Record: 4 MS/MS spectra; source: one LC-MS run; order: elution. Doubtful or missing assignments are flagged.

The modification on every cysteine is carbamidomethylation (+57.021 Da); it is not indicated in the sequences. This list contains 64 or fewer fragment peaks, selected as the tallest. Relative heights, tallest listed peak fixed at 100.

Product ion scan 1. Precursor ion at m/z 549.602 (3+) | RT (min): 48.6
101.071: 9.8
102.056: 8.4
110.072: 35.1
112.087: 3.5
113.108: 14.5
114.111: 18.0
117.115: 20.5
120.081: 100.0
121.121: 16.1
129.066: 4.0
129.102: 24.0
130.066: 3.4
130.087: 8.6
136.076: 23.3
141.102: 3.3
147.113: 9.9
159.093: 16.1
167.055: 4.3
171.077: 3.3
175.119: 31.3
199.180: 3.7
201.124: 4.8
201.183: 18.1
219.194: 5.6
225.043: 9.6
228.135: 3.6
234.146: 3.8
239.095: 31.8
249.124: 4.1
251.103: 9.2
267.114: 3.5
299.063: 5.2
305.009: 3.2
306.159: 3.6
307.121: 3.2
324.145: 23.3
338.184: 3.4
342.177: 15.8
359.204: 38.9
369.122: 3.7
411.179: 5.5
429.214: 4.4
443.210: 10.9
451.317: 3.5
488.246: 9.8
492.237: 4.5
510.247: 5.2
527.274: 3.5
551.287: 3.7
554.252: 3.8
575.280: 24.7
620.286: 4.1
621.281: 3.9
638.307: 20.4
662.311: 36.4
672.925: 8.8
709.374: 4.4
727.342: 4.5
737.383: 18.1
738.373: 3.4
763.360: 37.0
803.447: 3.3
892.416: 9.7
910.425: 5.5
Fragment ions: 175.119 (y1), 359.204 (y3), 488.246 (y4), 575.280 (y5), 662.311 (y6), 763.360 (y7), 910.425 (y8), 324.145 (b2), 411.179 (b3), 510.247 (b4), 638.307 (b5), 342.177 (y3-NH3), 892.416 (y8-H2O), 492.237 (b4-H2O), 621.281 (b5-NH3), 228.135 (int. VQ), 249.124 (int. FT), 101.071 (immonium Q), 102.056 (immonium E), 110.072 (immonium H), 112.087 (immonium R-NH3), 120.081 (immonium F), 159.093 (immonium W)
ID: WHSVQVFTSSEPSR
Confidence: 0.99
PTMs: none
Bond coverage: 11 of 13
From protein: Protein WWC3 (WWC3, Q9ULE0)
Protein's organism: Homo sapiens

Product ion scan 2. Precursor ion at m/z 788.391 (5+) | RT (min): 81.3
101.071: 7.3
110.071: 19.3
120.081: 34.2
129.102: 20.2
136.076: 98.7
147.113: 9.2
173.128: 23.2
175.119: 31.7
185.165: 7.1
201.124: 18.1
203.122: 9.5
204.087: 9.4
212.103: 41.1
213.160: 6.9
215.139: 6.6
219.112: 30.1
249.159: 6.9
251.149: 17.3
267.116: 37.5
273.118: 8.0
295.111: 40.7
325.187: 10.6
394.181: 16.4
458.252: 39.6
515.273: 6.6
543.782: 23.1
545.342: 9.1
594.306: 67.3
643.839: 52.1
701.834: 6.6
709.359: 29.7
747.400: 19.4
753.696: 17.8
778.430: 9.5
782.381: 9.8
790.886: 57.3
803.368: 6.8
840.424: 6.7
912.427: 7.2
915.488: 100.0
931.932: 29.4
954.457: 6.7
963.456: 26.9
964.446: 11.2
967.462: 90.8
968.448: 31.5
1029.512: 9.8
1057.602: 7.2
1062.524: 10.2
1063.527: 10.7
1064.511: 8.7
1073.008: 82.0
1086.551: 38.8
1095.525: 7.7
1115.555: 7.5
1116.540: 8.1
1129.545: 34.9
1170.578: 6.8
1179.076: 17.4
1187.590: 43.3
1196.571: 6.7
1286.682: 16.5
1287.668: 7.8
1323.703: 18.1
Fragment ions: 175.119 (y1), 545.342 (y4), 747.400 (y6), 915.488 (y8), 458.252 (y8++), 515.273 (y9++), 1086.551 (y10), 543.782 (y10++), 1187.590 (y11), 594.306 (y11++), 1286.682 (y12), 643.839 (y12++), 709.359 (y13++), 790.886 (y14++), 840.424 (y15++), 963.456 (b8), 1062.524 (b9), 931.932 (b16++), 967.462 (b17++), 1073.008 (b19++), 1129.545 (b20++), 1179.076 (b21++), 1170.578 (y11-NH3), 782.381 (y14-NH3++), 249.159 (a2), 173.128 (int. LS-CO), 185.165 (int. LV-CO), 201.124 (int. LS), 212.103 (int. PN), 213.160 (int. LV), 267.116 (int. YM-CO), 273.118 (int. SQG), 295.111 (int. YM), 325.187 (int. PNL), 394.181 (int. VYM), 101.071 (immonium Q), 110.071 (immonium H), 120.081 (immonium F), 136.076 (immonium Y), 1063.527 (b9 isotope)
ID: YLSDHSFLVSQGDREQAPNLVYMVTGNPASDEIKR via the M+1 peak
Confidence: 0.90
PTMs: none
Bond coverage: 16 of 34
From protein: von Willebrand factor (VWF, P04275)
Protein's organism: Homo sapiens

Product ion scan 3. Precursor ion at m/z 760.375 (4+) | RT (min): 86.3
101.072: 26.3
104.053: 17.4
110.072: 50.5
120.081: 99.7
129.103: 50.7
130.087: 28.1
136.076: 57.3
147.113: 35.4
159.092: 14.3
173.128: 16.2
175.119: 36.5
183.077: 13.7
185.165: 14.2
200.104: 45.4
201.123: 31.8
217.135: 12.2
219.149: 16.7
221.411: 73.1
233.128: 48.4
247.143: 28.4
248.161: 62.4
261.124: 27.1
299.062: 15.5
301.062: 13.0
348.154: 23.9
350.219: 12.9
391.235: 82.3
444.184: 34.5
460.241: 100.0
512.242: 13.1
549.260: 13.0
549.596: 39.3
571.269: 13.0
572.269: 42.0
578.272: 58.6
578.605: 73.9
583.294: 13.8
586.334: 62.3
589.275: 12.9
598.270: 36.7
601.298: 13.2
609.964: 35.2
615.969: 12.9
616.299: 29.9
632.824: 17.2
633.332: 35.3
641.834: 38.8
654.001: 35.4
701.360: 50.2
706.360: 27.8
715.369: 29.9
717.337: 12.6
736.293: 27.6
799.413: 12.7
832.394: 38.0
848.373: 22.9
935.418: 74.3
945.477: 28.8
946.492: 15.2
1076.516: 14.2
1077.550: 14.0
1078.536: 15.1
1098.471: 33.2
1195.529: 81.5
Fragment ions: 147.113 (y1), 248.161 (y2), 460.241 (y4), 589.275 (y5), 717.337 (y6), 848.373 (y7), 935.418 (y8), 1098.471 (y9), 1195.529 (y10), 598.270 (y10++), 1078.536 (y19++), 350.219 (b3), 233.128 (b4++), 641.834 (b12++), 715.369 (b13++), 129.103 (y1-H2O), 130.087 (y1-NH3), 571.269 (y5-H2O), 583.294 (b11-H2O++), 632.824 (b12-H2O++), 633.332 (b12-NH3++), 706.360 (b13-H2O++), 799.413 (b15-H2O++), 185.165 (a2), 173.128 (int. SI-CO), 201.123 (int. SI), 219.149 (int. VF-CO), 247.143 (int. VF), 261.124 (int. PY), 348.154 (int. PYS), 736.293 (int. PYSMQE), 101.072 (immonium Q), 104.053 (immonium M), 110.072 (immonium H), 120.081 (immonium F), 136.076 (immonium Y), 572.269 (y5-H2O isotope)
ID: VLHDSSKDSITVFVSNLPYSMQEPDTK via the M+1 peak
Confidence: 0.55
Runners-up: VLHDSSKDSITVFVSN[Deamidated]LPYSMQEPDTK, 0.35
Either deamidation, or the instrument picked a heavier isotope.
From protein: Spliceosome associated factor 3, U4/U6 recycling protein (SART3, Q15020)
Protein's organism: Homo sapiens

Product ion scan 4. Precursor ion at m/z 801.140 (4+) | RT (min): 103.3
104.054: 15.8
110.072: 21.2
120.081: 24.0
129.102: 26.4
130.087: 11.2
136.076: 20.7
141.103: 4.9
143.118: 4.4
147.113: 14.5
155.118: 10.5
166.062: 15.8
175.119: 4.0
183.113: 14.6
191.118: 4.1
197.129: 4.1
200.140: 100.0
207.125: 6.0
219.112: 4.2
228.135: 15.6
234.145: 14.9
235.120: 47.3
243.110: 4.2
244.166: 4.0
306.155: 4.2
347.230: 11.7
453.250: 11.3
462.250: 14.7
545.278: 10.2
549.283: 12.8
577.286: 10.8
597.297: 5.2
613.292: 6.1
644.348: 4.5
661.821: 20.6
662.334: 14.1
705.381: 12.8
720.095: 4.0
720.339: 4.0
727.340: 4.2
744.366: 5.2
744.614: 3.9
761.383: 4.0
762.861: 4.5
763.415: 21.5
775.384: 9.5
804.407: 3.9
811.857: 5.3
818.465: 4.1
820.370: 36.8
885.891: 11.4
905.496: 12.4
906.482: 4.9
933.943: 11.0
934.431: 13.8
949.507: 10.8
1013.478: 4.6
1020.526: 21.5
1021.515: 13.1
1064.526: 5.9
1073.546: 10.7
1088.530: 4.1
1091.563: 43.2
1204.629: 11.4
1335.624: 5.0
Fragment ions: 147.113 (y1), 234.145 (y2), 347.230 (y3), 577.286 (y5), 705.381 (y6), 818.465 (y7), 905.496 (y8), 453.250 (y8++), 1020.526 (y9), 1091.563 (y10), 761.383 (y14++), 720.095 (y25++++), 228.135 (b2), 462.250 (b4), 775.384 (b13++), 933.943 (b16++), 129.102 (y1-H2O), 130.087 (y1-NH3), 1073.546 (y10-H2O), 200.140 (a2), 191.118 (int. AF-CO), 207.125 (int. PH-CO), 219.112 (int. AF), 235.120 (int. PH), 243.110 (int. NQ), 306.155 (int. PHA), 104.054 (immonium M), 110.072 (immonium H), 120.081 (immonium F), 720.339 (y25++++ isotope)
ID: NIPHAFITHFNQEMADMIADSLKDDLSK
Confidence: 0.99
PTMs: none
Bond coverage: 15 of 27
From protein: Lipid droplet-associated hydrolase (LDAH, Q9H6V9)
Protein's organism: Homo sapiens

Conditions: Sample source (organism): Homo sapiens. The sample: material: kidney tissue; method: LC-MS/MS, Q Exactive HF. Digestion enzyme: trypsin. Peptide fragmentation: HCD.